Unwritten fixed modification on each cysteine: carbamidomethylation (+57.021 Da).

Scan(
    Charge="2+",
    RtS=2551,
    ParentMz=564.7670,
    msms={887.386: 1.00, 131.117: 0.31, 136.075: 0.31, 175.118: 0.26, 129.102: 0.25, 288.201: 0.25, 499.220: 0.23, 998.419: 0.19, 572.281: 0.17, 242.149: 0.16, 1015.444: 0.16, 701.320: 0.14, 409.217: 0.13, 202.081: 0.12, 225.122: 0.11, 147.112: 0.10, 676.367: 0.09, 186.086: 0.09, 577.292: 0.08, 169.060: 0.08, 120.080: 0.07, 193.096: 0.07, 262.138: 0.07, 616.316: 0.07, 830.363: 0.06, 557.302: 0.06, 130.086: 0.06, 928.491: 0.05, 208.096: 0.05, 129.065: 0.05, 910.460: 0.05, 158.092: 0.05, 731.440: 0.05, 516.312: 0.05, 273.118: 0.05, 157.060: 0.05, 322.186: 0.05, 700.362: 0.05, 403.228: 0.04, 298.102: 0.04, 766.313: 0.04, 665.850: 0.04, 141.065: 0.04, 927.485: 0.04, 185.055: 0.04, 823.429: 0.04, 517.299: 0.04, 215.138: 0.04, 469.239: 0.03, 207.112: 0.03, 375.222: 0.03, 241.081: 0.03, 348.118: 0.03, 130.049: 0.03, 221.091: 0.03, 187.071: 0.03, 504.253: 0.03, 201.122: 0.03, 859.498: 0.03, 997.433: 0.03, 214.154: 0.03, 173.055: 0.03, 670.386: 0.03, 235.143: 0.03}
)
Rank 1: IQGEEYSFR
Chance of being right: 0.99
Mods: none | Precursor error: -4.7 ppm | Intensity explained: 55% | Backbone bonds with an ion: 8 of 8 | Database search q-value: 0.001 | From protein: Titin (Ttn, A2ASS6) | Taxon: Mus musculus | Observed mass: 1127.519 Da
Marked peaks: 120.080 [imm(F)], 136.075 [imm(Y)], 158.092 [y1-NH3+], 169.060 [GE-H2O internal], 175.118 [y1+], 186.086 [QG internal], 187.071 [GE internal], 214.154 [a2+], 225.122 [b2-NH3+], 242.149 [b2+], 322.186 [y2+], 409.217 [y3+], 499.220 [y8-H2O++], 572.281 [y4+], 701.320 [y5+], 830.363 [y6+], 887.386 [y7+], 997.433 [y8-H2O+], 998.419 [y8-NH3+], 1015.444 [y8+]

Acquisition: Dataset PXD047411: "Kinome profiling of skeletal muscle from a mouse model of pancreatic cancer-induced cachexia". Sample: Mus musculus. Sample details: strain: C57BL/6J; material: quadriceps muscle; extract: multiplexed kinase inhibitor bead enrichment. The proteins had been digested by trypsin. Fragment spectra were generated by HCD and measured on Q Exactive HF.